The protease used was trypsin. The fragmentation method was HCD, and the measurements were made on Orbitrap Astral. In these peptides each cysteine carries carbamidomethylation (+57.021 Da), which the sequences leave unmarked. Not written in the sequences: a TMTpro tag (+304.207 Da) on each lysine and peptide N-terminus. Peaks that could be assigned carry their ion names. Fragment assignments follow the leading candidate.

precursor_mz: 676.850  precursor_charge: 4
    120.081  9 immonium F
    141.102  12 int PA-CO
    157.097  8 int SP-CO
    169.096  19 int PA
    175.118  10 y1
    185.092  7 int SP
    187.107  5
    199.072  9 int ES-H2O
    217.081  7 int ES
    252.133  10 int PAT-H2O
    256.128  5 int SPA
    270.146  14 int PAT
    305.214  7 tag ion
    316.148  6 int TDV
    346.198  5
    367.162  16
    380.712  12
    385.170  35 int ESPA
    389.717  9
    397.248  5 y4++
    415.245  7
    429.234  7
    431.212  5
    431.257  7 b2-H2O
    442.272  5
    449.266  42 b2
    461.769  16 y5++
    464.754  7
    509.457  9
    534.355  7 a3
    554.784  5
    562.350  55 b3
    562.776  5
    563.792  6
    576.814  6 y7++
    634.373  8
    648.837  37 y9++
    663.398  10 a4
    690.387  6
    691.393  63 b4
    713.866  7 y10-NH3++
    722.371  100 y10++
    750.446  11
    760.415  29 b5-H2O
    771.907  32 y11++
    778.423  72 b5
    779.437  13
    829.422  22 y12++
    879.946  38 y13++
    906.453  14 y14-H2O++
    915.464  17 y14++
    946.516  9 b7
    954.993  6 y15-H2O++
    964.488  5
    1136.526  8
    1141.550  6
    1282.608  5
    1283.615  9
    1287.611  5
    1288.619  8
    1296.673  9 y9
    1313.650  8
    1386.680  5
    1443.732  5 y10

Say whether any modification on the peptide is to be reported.
No modifications to list.

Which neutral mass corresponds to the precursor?
2703.371 Da, the result of (m/z minus 1.00728) times 4.

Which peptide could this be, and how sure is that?
GSLESPATDVFGSTEEGEKR
How sure: high